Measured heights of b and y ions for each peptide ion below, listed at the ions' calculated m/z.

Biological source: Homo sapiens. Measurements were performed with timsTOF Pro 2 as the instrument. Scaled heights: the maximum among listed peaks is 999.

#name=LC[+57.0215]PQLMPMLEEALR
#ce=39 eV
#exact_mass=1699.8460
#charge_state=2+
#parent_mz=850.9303
274.122 / 74 <b2>
288.203 / 999 <y2>
371.175 / 537 <b3>
499.233 / 495 <b4>
612.317 / 239 <b5>
617.325 / 495 <y5>
730.409 / 438 <y6>
743.358 / 850 <b6>
958.503 / 619 <y8>
1089.543 / 553 <y9>
1202.627 / 74 <y10>
1413.657 / 91 <b12>
1427.739 / 355 <y12>

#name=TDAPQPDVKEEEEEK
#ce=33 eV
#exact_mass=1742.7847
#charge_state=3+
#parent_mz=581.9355
217.082 / 772 <b2>
276.155 / 847 <y2>
405.198 / 489 <y3>
510.248 / 999 <y8²⁺>
534.241 / 76 <y4>
616.288 / 620 <y10²⁺>
663.283 / 310 <y5>
725.310 / 331 <b7>
728.844 / 407 <y12²⁺>
764.362 / 531 <y13²⁺>
792.326 / 482 <y6>
920.421 / 317 <y7>
1019.489 / 358 <y8>
1134.516 / 413 <y9>
1231.569 / 152 <y10>
1359.627 / 276 <y11>

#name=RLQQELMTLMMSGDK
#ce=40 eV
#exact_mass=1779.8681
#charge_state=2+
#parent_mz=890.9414
319.161 / 999 <y3>
398.251 / 547 <b3>
406.193 / 659 <y4>
537.234 / 565 <y5>
655.352 / 481 <b5>
668.274 / 434 <y6>
781.358 / 500 <y7>
882.406 / 481 <y8>
899.477 / 584 <b7>
1000.524 / 500 <b8>
1126.531 / 547 <y10>
1375.689 / 519 <b11>